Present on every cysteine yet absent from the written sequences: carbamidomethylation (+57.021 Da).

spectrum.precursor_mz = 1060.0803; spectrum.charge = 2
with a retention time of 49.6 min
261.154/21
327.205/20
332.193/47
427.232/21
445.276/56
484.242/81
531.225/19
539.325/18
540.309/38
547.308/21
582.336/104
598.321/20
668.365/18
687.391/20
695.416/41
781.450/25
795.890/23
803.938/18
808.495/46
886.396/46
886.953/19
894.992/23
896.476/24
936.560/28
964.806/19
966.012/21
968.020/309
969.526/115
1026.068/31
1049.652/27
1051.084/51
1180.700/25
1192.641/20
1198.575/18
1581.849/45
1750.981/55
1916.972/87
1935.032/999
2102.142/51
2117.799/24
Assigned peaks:
* 261.154 = y2 +NK
* 332.193 = y3 +A
* 445.276 = y4 +L
* 582.336 = y5 +H
* 695.416 = y6 +L
* 808.495 = y7 +L
* 936.560 = y8 +Q
* 1049.652 = y9 +I
* 1750.981 = y15
* 1935.032 = y17 +PS
* 968.020 = y17++
* 539.325 = b6
* 668.365 = b7 +E
* 781.450 = b8 +I
* 1051.084 = p-H2O++
* 484.242 = int. PSGIE
* 531.225 = int. CEIQ
Best match: AIPSGIEICEIQLLHLANK (prob. 99%)
PTMs: only the fixed ones
Formula: C94H159N25O28S
Precursor error: -2.2 ppm
Bond coverage: 13 of 18
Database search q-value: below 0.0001
From protein: RNA helicase (SAMN05444388_105149, A0A1M7BQJ1)
Residues: 369-387

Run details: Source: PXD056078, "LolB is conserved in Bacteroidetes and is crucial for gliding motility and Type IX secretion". The sample comes from Flavobacterium johnsoniae. Protease used: trypsin. The measurements were made on timsTOF Pro.